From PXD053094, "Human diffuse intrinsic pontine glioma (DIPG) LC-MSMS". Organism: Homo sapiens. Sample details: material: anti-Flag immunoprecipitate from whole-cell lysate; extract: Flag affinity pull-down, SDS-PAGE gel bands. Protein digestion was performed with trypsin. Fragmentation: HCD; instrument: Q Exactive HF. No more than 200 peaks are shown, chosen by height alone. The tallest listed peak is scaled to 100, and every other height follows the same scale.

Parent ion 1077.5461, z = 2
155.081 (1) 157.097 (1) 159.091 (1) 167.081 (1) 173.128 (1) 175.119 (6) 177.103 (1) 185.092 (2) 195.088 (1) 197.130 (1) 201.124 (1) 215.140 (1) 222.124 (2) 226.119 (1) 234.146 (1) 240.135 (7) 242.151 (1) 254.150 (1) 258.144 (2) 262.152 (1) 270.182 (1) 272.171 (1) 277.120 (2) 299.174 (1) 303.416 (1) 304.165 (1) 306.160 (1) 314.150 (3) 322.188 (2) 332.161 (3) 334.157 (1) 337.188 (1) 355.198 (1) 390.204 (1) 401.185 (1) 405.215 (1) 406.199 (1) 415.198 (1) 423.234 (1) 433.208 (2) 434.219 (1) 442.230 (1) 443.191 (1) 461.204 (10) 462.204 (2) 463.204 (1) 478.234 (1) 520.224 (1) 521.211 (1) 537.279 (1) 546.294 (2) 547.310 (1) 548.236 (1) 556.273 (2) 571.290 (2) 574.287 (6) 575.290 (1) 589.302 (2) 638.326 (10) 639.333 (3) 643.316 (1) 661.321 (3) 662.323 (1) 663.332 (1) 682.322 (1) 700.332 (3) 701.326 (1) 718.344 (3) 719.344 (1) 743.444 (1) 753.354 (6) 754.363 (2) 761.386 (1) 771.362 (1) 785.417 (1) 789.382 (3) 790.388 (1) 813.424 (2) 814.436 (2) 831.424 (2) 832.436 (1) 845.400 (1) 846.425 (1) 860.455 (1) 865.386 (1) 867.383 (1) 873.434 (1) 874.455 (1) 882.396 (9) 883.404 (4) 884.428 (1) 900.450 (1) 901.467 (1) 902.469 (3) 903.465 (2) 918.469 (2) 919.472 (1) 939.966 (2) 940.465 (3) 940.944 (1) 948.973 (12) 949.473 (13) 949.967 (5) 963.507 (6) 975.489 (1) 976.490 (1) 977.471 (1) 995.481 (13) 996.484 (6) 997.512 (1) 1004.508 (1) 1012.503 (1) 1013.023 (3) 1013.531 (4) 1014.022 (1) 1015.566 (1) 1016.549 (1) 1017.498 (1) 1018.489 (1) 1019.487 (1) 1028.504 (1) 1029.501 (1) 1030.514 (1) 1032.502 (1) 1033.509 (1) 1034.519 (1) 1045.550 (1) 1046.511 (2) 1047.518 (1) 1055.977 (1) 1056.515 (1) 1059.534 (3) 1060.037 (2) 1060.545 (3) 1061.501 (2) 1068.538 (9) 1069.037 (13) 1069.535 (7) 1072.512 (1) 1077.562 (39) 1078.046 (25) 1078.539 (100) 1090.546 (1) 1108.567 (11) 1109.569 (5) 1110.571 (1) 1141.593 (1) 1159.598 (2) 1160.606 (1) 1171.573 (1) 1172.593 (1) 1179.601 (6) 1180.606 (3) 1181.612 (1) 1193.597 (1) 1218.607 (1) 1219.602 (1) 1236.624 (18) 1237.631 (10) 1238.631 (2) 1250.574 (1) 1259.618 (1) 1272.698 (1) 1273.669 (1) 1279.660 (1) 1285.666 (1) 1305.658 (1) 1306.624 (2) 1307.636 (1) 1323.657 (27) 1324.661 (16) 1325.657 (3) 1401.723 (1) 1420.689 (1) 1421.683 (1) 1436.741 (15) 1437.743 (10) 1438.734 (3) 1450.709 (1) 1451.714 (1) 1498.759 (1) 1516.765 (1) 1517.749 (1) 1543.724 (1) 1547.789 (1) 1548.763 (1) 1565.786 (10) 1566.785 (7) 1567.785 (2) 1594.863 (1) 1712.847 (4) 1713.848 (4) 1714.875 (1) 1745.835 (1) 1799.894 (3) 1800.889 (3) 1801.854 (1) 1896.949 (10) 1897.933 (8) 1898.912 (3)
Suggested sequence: EKPSFELSGALLEDTNTFR
Assignment confidence: very strong
Could also be: none in contention
Mods: none | Formula: C95H148N24O33 | Intensity explained: 59% | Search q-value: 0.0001 | Protein: Smad nuclear-interacting protein 1 (SNIP1, Q8TAD8) | Residues: 222-240 | Precursor neutral mass: 2153.078 Da | Stretches of unproven order: none
Annotated peaks: y12 = 1323.66, y11 = 1236.62, y12 isotope = 1324.66, y13 = 1436.74, prec-NH3(2+) = 1069.04, y8 = 995.48, y17(2+) isotope = 949.47, y17(2+) = 948.97, y9 = 1108.57, y11 isotope = 1237.63, y5 = 638.33, y14 = 1565.79, y17 = 1896.95, PSFE internal = 461.20, y13 isotope = 1437.74, prec-H2O(2+) = 1068.54, y7 = 882.40, prec-NH3(2+) isotope = 1069.54, y14 isotope = 1566.79, b2-H2O = 240.14, y6 = 753.35, y8 isotope = 996.48, PSFEL internal = 574.29, y10 = 1179.60, y1 = 175.12, y9 isotope = 1109.57, y17(2+) 2nd isotope = 949.97, y15 isotope = 1713.85, y15 = 1712.85, y7 isotope = 883.40, y18(2+) isotope = 1013.53, y16 = 1799.89, y16 isotope = 1800.89, y10 isotope = 1180.61, PSFELS internal = 661.32, y12 2nd isotope = 1325.66, PSF-H2O internal = 314.15, y17-H2O(2+) isotope = 940.47, PSF internal = 332.16, b6-H2O = 700.33, b6 = 718.34, y18(2+) = 1013.02, y13 2nd isotope = 1438.73, y5 isotope = 639.33, y17-H2O(2+) = 939.97, b10 = 1046.51, y2 = 322.19, b7-H2O = 813.42, PS internal = 185.09, b7 = 831.42, y11 2nd isotope = 1238.63, y12-NH3 = 1306.62, b8 = 918.47, b5-H2O = 571.29, b11 = 1159.60, b2 = 258.14, b5 = 589.30, y6 isotope = 754.36, y14 2nd isotope = 1567.79, FE internal = 277.12, PSFE internal isotope = 462.20, b10-H2O = 1028.50, PSFEL internal isotope = 575.29, b14 = 1516.77, y4 = 537.28, y12-H2O = 1305.66, b10 isotope = 1047.52, y16(2+) = 900.45, y14-H2O = 1547.79, y10 2nd isotope = 1181.61, b9 = 975.49, y14-NH3 = 1548.76, PS-CO internal = 157.10, y3 = 423.23, b11-H2O = 1141.59, PS-H2O internal = 167.08, y18-NH3(2+) = 1004.51, b9 isotope = 976.49, LS internal = 201.12, b4 = 442.23, b6-NH3 = 701.33, y9 2nd isotope = 1110.57, y9-H2O = 1090.55, FEL internal = 390.20, b11 isotope = 1160.61, b10-H2O 2nd isotope = 1030.51, b6 isotope = 719.34, y11-NH3 = 1219.60, PSFELS internal isotope = 662.32, y12-NH3 isotope = 1307.64, b12 = 1272.70, y8-H2O = 977.47, b8 isotope = 919.47, b13 = 1401.72, b10-H2O isotope = 1029.50, GAL internal = 242.15, b14-H2O = 1498.76, b3-H2O = 337.19, PSFE internal 2nd isotope = 463.20, y11-H2O = 1218.61, b3 = 355.20, LS-CO internal = 173.13